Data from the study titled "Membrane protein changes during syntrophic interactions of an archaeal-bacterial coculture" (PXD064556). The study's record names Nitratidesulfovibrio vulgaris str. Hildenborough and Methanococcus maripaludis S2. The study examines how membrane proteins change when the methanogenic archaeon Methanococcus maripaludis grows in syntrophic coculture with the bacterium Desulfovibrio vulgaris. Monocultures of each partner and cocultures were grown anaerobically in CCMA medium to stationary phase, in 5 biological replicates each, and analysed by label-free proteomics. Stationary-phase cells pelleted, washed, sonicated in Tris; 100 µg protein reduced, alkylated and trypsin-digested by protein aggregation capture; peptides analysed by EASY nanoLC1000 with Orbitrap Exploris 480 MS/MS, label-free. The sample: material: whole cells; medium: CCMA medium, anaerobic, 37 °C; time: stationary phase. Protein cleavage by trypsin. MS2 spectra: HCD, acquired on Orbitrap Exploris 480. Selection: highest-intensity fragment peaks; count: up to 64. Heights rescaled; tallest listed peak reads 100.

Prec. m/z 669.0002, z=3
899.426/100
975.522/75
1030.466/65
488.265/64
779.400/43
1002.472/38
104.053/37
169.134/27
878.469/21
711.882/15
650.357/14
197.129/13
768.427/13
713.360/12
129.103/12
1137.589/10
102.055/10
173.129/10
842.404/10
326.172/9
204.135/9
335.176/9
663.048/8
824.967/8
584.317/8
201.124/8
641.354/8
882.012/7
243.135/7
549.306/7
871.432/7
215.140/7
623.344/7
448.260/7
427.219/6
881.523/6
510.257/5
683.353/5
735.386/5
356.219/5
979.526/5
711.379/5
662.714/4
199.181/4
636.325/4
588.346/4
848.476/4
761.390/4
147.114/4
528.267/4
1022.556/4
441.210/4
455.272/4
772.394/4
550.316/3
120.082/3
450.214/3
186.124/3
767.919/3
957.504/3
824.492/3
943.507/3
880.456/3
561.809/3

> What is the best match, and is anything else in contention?
#1 ARLNEEEGMPVETTLMGK 99%

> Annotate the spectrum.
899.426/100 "b8"
975.522/75 "y9"
1030.466/65 "b9"
488.265/64 "y9^2"
779.400/43 "y7"
1002.472/38 "a9"
104.053/37 "imm M"
169.134/27 "internal-PV-CO"
878.469/21 "y8"
711.882/15 "?"
650.357/14 "y6"
197.129/13 "internal-PV"
768.427/13 "?"
713.360/12 "b6"
129.103/12 "y1-H2O"
1137.589/10 "?"
102.055/10 "imm E"
173.129/10 "?"
842.404/10 "b7"
326.172/9 "internal-PVE"
204.135/9 "y2"
335.176/9 "y3"
663.048/8 "?"
824.967/8 "?"
584.317/8 "b5"
201.124/8 "?"
641.354/8 "internal-PVETTL"
882.012/7 "?"
243.135/7 "?"
549.306/7 "y5"
871.432/7 "a8"
215.140/7 "internal-TL"
623.344/7 "?"
448.260/7 "y4"
427.219/6 "internal-PVET"
881.523/6 "?"
510.257/5 "?"
683.353/5 "?"
735.386/5 "?"
356.219/5 "?"
979.526/5 "?"
711.379/5 "?"
662.714/4 "?"
199.181/4 "?"
636.325/4 "?"
588.346/4 "?"
848.476/4 "?"
761.390/4 "y7-H2O"
147.114/4 "y1"
528.267/4 "internal-PVETT"
1022.556/4 "?"
441.210/4 "b8-H2O^2"
455.272/4 "b4"
772.394/4 "?"
550.316/3 "?"
120.082/3 "?"
450.214/3 "b8^2"
186.124/3 "y2-H2O"
767.919/3 "?"
957.504/3 "y9-H2O"
824.492/3 "?"
943.507/3 "?"
880.456/3 "?"
561.809/3 "?"

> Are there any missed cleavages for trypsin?
1, namely after R2.

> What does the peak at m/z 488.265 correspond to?
The m/z 488.265 peak is y9^2, meaning the last 9 residues (PVETTLMGK), charge 2+.